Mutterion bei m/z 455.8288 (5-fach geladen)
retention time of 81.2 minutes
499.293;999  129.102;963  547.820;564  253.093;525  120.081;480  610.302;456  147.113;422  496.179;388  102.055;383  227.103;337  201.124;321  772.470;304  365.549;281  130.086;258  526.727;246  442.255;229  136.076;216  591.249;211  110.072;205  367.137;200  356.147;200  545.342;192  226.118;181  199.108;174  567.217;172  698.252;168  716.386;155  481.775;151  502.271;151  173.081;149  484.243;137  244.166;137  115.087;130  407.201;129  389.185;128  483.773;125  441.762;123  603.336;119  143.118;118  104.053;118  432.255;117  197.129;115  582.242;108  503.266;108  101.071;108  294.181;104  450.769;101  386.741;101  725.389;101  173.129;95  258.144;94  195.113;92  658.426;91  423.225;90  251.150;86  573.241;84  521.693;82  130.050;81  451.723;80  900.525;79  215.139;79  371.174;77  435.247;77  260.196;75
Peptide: DHNEAMKPEEPPQNLLREK (confidence 0.99)
Modified residues: none | Chemical formula: C96H155N29O33S | Theoretical neutral mass: 2274.1063 Da | Error: +0.6 ppm | Protein match: Protein-L-isoaspartate O-methyltransferase domain-containing protein 1 (PCMTD1, Q96MG8) | Position in protein: 319-337 | Taxon: Homo sapiens | Order not shown by the fragments: D1-H2, P8-E9, R17-E18
Annotated peaks:
y1 +K 147.113
y3 +RE 432.255
y4 +L 545.342
y5 +L 658.426
y6 +N 772.470
y6^2+ 386.741
y7 +Q 900.525
y7^2+ 450.769
y8^2+ +P 499.293
y9^2+ +P 547.820
y9^3+ 365.549
y12^2+ +PEE 725.389
b2 +DH 253.093
b3 +N 367.137
b4 +E 496.179
b5 +A 567.217
b6 +M 698.252
b9^2+ +KPE 526.727
b10^2+ +E 591.249
y1-H2O 129.102
y1-NH3 130.086
y2-H2O 258.144
y7-H2O^2+ 441.762
y7-NH3^2+ 442.255
y10-H2O^2+ 603.336
y12-H2O^2+ 716.386
b10-H2O^2+ 582.242
int. PP 195.113
int. PE-CO 199.108
int. PQ 226.118
int. PE 227.103
int. PEE 356.147
int. KPEE 484.243
Q immonium 101.071
E immonium 102.055
M immonium 104.053
H immonium 110.072

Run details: The material is from Homo sapiens. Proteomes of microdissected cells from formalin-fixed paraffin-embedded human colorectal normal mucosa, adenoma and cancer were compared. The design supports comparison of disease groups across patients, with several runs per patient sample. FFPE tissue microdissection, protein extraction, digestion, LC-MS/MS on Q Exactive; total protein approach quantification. Sample conditions: material: colorectal tissue, microdissected cells (FFPE); clinical group: adenoma. Proteins were digested with trypsin. Fragmentation | HCD.